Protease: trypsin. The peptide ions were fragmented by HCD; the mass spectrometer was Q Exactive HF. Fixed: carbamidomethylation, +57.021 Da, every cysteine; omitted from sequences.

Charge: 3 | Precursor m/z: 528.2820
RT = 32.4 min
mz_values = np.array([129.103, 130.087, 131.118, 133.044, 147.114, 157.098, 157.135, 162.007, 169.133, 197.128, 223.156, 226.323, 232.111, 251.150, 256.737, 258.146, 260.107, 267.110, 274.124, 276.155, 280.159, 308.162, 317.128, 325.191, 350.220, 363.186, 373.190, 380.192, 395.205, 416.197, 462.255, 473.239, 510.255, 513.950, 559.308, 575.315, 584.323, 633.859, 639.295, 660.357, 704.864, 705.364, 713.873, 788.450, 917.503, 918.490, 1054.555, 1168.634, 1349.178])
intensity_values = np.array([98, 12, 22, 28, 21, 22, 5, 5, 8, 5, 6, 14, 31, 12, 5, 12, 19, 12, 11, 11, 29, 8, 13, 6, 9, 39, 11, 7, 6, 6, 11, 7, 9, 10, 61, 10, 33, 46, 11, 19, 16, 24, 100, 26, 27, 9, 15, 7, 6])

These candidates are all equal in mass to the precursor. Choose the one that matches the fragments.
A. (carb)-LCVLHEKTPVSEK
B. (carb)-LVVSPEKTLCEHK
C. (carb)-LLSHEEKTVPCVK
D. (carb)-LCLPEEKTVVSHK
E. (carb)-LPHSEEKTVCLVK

A fits best. A count of matched b and y ions gives 16 for A, 3 for B, 3 for C, 5 for D and 3 for E.

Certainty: fairly confident
Fragment annotation: a1 129.103; y1-NH3 130.087; Imm-C(cam) 133.044; y1 147.114; b1 157.098; int(PV-CO) 169.133; int(PV) 197.128; int(LH-CO) 223.156; int(CV-CO) 232.111; int(LH) 251.150; y2-H2O 258.146; int(CV) 260.107; int(HE) 267.110; y2 276.155; y5++ 280.159; b2 317.128; int(VLH) 350.220; y3 363.186; int(CVL) 373.190; int(LHE) 380.192; int(HEK) 395.205; b3 416.197; y4 462.255; y5 559.308; y10-H2O++ 575.315; y10++ 584.323; y11++ 633.859; y6 660.357; y12-H2O++ 704.864; y12-NH3++ 705.364; y12++ 713.873; y7 788.450; y8 917.503; y9 1054.555